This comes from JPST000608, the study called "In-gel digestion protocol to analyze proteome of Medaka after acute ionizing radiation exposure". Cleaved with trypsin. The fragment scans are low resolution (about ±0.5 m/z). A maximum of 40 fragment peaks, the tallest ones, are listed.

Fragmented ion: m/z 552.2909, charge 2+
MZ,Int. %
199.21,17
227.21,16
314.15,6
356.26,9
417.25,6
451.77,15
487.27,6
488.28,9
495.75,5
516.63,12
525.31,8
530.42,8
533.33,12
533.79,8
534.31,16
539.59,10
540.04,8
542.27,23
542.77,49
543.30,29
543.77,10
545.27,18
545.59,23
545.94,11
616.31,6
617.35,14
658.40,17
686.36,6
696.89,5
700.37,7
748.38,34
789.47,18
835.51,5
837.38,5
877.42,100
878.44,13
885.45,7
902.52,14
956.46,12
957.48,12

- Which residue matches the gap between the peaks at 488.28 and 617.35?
  A gap of 129.07 fits glutamate (E), residue mass 129.04.

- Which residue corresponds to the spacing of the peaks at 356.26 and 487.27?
  The match is methionine (M): gap 131.01, residue mass 131.04.

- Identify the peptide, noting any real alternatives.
  LLEMENQVK, firm, 99%

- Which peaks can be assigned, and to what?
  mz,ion
199.21,a2
227.21,b2
356.26,b3
487.27,b4
488.28,y4
495.75,y8 2+
543.30,prec-H2O 2+
616.31,b5
617.35,y5
748.38,y6
877.42,y7
878.44,y7 isotope
957.48,b8

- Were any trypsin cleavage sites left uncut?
  There are none.